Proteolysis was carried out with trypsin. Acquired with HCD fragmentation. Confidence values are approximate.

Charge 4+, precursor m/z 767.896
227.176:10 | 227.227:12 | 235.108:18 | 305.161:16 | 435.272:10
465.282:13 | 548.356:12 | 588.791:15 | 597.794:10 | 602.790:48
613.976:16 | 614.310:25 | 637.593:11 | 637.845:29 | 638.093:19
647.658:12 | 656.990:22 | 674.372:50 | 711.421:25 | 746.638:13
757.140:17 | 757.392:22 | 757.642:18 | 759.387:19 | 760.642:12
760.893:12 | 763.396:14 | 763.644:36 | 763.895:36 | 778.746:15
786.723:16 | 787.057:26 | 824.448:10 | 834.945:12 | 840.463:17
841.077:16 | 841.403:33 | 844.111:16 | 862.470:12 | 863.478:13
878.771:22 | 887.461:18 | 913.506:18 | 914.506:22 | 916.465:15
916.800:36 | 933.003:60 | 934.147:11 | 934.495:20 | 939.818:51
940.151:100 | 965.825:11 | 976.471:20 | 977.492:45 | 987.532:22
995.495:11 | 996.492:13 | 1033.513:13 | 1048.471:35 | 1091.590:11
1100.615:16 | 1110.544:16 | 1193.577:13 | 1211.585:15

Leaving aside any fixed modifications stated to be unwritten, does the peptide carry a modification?
None.

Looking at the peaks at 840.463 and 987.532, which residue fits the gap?
A residue mass of 147.068, that of phenylalanine (F), matches the observed gap of 147.069.

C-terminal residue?
Arginine [R].

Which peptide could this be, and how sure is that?
SFGTEGRPTDRPVPARDEIFEYIIFR
Probability correct: 99%

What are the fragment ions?
| m/z | ion |
|---|---|
| 235.11 | b2 |
| 305.16 | y2-NH3 |
| 435.27 | y3 |
| 548.36 | y4 |
| 602.79 | b11^2 |
| 613.98 | b17^3 |
| 614.31 | b17^3 iso1 |
| 656.99 | b18^3 |
| 674.37 | y16^3 |
| 711.42 | y5 |
| 763.40 | precursor-H2O^4 |
| 763.64 | precursor-NH3^4 |
| 763.90 | precursor-NH3^4 iso1 |
| 778.75 | y19^3 |
| 786.72 | b21^3 |
| 787.06 | b21^3 iso1 |
| 834.95 | y13^2 |
| 840.46 | y6 |
| 841.08 | b22^3 |
| 878.77 | b23^3 |
| 916.47 | b24^3 |
| 916.80 | b24^3 iso1 |
| 933.00 | y15^2 |
| 976.47 | b18-NH3^2 |
| 987.53 | y7 |
| 1048.47 | b10 |
| 1100.62 | y8 |

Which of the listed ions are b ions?
b2, b10, b11, b17, b18, b21, b22, b23 and b24.

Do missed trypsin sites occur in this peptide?
Missed sites: 1, after R16.

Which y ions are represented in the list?
y3, y4, y5, y6, y7, y8, y13, y15, y16 and y19.